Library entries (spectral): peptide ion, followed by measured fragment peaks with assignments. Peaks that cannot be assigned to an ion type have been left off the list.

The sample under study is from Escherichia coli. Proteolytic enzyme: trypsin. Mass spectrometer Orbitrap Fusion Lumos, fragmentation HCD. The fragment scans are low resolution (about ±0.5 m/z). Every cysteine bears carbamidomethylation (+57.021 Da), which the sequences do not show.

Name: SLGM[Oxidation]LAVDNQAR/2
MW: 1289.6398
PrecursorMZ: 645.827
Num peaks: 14
173.23 65 a2
175.16 37 y1
201.22 26 b2
258.20 50 b3
405.23 16 b4
488.27 56 y4
603.26 50 y5
604.27 19 y5 13C
702.34 75 y6
703.34 27 y6 13C
773.39 100 y7
774.35 39 y7 13C
886.44 66 y8
887.47 32 y8 13C
P(correct): 0.99